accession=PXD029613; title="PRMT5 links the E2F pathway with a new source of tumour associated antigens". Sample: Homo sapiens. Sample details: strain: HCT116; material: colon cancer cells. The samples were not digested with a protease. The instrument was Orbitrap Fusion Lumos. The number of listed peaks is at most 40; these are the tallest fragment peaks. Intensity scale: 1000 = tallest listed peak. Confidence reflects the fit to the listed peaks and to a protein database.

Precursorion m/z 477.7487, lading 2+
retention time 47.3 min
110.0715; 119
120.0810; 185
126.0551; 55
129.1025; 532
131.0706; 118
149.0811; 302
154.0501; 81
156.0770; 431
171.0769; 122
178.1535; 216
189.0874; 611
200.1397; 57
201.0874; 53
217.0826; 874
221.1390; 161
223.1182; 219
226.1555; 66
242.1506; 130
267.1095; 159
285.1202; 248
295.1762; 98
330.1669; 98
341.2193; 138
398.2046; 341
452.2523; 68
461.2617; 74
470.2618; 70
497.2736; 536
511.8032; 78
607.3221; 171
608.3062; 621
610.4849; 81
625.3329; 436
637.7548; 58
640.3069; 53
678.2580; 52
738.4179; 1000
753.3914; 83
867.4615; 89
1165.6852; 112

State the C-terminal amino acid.
It is histidine (H).

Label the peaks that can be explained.
156.0770: y1 +H, 285.1202: y2 +E, 398.2046: y3 +L, 497.2736: y4 +V, 625.3329: y5 +Q, 738.4179: y6 +I, 867.4615: y7 +E, 217.0826: b2 +SE, 330.1669: b3 +I, 267.1095: y2-18, 607.3221: y5-18, 608.3062: y5-17, 189.0874: a2, 242.1506: int(IQ), 341.2193: int(IQV), 470.2618: int(EIQV), 110.0715: imm H

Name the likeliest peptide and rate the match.
SEIQVLEH (99%)

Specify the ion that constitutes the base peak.
m/z 738.4179 is identified as y6, representing the last 6 residues (IQVLEH), charge 1+.

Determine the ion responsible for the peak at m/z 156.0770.
The peak at m/z 156.0770 comes from y1, that is, the last residue (H), charge 1+.